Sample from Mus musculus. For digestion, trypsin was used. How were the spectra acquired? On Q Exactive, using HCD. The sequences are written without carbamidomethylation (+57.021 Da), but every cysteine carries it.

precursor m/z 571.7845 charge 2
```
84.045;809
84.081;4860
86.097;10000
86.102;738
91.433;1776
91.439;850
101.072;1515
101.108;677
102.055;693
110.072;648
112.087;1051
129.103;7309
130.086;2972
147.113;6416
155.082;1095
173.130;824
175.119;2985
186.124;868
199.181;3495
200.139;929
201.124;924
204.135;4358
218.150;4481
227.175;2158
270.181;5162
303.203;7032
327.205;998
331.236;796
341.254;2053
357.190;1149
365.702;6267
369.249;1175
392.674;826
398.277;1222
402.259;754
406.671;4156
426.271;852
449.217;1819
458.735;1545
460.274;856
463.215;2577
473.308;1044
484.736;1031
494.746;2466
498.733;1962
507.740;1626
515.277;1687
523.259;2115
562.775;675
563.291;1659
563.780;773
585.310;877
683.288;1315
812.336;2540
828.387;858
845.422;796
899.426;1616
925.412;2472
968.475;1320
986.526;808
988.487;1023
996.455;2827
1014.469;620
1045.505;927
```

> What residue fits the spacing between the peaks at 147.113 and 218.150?
The separation is 71.037, consistent with alanine (A) at residue mass 71.037.

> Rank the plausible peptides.
PGPCRDEIAK
Chance of being right: 0.99
Other possibilities: none close

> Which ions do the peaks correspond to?
86.097	imm. L/I
129.103	y1-H2O
147.113	y1
84.081	imm. K-NH3
218.150	y2
406.671	b7++
130.086	y1-NH3
996.455	b9
463.215	b8++
812.336	b7
925.412	b8
494.746	y8++
523.259	y9++
498.733	b9++
683.288	b6
155.082	b2
112.087	imm. R-NH3
988.487	y8
200.139	y2-H2O
1045.505	y9
201.124	y2-NH3
460.274	y4
84.045	imm. E-H2O
331.236	y3
102.055	imm. E
101.108	imm. K
562.775	p-H2O++